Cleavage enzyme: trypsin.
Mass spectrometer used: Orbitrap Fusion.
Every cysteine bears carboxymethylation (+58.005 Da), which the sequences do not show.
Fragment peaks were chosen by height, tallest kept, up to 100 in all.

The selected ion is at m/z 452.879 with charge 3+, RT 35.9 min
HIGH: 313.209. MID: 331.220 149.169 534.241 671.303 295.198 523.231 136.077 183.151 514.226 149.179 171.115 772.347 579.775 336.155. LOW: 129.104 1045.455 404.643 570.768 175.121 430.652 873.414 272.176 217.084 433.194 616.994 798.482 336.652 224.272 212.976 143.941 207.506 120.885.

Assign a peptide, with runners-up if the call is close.
TPLGDTTHTCPR (0.99)

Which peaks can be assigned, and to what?
| m/z | ion |
|---|---|
| 175.121 | y1 |
| 272.176 | y2 |
| 433.194 | y3 |
| 534.241 | y4 |
| 671.303 | y5 |
| 336.155 | y5²⁺ |
| 772.347 | y6 |
| 873.414 | y7 |
| 1045.455 | y9 |
| 523.231 | y9²⁺ |
| 579.775 | y10²⁺ |
| 514.226 | y9-H2O²⁺ |
| 570.768 | y10-H2O²⁺ |
| 171.115 | a2 |

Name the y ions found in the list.
y1, y2, y3, y4, y5, y6, y7, y9 and y10.

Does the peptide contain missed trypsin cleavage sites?
Missed sites: 0.